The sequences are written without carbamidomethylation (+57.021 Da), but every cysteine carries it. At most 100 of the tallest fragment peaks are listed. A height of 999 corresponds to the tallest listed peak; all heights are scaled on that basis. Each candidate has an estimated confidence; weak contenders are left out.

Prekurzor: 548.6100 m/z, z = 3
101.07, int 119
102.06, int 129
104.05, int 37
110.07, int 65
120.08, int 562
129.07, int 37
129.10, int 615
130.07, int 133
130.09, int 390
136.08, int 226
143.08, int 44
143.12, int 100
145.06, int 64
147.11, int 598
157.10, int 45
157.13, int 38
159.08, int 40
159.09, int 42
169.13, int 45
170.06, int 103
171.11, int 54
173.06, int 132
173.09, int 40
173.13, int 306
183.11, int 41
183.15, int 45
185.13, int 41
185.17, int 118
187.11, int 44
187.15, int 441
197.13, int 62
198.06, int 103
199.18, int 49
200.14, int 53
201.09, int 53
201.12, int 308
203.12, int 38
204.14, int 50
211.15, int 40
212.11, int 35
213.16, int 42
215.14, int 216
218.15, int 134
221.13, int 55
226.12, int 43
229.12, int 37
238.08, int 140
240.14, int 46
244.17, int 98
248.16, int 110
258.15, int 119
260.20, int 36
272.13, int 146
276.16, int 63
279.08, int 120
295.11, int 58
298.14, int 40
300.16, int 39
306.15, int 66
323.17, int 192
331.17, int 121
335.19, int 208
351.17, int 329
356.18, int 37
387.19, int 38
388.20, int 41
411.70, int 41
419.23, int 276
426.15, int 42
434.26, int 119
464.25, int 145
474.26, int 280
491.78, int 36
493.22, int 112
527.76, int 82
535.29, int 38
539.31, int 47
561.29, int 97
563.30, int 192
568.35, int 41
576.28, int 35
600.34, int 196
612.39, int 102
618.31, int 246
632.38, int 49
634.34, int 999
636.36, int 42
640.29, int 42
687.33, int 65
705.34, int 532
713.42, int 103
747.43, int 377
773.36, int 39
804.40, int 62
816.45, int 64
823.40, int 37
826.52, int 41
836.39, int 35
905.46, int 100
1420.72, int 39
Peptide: TLMM[Oxidation]FVTVSGSPTEK
Conf.: 0.65
Lower-ranked matches: TLM[Oxidation]MFVTVSGSPTEK (prob. 0.30)
Localization is not certain.
From protein: LRP chaperone MESD (MESD, Q14696)
Residues: 113-127
Taxon: Homo sapiens
Fragment ions (first sequence):
102.06: Imm-E
104.05: Imm-M
120.08: Imm-F
129.10: y1-H2O
130.07: y2-NH3 2+
130.09: y1-NH3
147.11: y1
187.15: a2
197.13: b2-H2O
215.14: b2
229.12: y4-NH3 2+
258.15: y2-H2O
276.16: y2
426.15: MM[Oxidation]F internal
474.26: y4
493.22: b4
561.29: y5
576.28: b5-CH4SO
618.31: y6
640.29: b5
687.33: y7-H2O
705.34: y7
905.46: y9

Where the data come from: Origin (species): Homo sapiens. The sample: method: Q Exactive, LC-MS/MS. Protein digestion was performed with trypsin. Fragmented using HCD.